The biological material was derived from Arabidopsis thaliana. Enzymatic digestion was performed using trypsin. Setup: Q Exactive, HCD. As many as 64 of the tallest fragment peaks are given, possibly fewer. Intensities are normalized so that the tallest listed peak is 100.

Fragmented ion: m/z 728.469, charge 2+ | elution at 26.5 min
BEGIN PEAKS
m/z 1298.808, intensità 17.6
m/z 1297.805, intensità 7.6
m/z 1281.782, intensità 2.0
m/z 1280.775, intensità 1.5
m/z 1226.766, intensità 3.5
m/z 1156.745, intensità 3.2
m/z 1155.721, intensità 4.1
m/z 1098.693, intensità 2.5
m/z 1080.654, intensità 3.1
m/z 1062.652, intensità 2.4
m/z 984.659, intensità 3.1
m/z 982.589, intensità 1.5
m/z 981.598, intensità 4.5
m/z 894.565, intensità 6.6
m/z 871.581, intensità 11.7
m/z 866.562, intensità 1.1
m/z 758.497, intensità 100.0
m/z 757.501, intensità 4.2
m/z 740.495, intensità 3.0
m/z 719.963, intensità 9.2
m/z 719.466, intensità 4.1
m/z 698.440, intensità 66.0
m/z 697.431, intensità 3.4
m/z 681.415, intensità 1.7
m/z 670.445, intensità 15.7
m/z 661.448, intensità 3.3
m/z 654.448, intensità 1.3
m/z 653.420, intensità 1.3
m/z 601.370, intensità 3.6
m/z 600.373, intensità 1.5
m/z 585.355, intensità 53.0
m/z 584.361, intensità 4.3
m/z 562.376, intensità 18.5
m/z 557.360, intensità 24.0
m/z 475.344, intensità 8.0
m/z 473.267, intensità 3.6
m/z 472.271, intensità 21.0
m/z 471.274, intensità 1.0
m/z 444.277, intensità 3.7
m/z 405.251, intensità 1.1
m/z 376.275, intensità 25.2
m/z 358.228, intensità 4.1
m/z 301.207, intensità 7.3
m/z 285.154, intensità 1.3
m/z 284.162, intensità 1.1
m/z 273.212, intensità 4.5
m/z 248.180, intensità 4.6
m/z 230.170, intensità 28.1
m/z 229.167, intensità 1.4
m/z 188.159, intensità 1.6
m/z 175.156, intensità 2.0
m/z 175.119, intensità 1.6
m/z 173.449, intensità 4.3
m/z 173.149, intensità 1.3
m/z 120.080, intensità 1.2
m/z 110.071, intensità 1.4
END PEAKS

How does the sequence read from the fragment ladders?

Taking the precursor at m/z 728.469 with its charge of 2+, we get a neutral mass of 1454.923 Da.

Reading from the C-terminal end, the y series starts at water plus a proton (19.018):
y1 376.275: +357.257 = K(+229.16)
y2 475.344: +99.069 = V
y3 562.376: +87.032 = S
y4 661.448: +99.072 = V
y5 758.497: +97.049 = P
y6 871.581: +113.084 = L/I
y7 984.659: +113.078 = L/I
y9 1155.721: +171.062 = a gap that fits G + N (order open)
Step from the last y ion to MH+: 300.21 = A with the terminal +229.16

b series | from N-terminus | start H+ (1.007):
b1 301.207: +300.200 = A with the terminal +229.16
b2 358.228: +57.021 = G
b3 472.271: +114.043 = N
b4 585.355: +113.084 = L/I
b5 698.440: +113.085 = L/I
b7 894.565: +196.125 = a gap that fits P + V (order open)
b8 981.598: +87.033 = S
b9 1080.654: +99.056 = V
Remaining mass between the last b ion and MH+ - H2O: 357.27 = K(+229.16)

Peptide matched to the spectrum: (tmt)-AGNLIPVSVK(tmt), computed mass 1454.923 Da. Caveat: nothing in these steps tells L from I.

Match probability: 0.99
Assigned peaks:
  758.50 y5
  698.44 b5
  585.36 b4
  230.17 intact tag
  376.28 y1
  557.36 a4
  472.27 b3
  562.38 y3
  670.45 a5
  871.58 y6
  719.96 precursor-NH3^2
  475.34 y2
  301.21 b1
  894.57 b7
  981.60 b8
  273.21 a1
  1155.72 y9
  719.47 precursor-H2O^2
  358.23 b2
  444.28 a3
  661.45 y4
  1080.65 b9
  984.66 y7
  740.50 y5-H2O
  1062.65 b9-H2O
  681.42 b5-NH3
  285.15 int. GNL
  284.16 int. PVS
  866.56 a7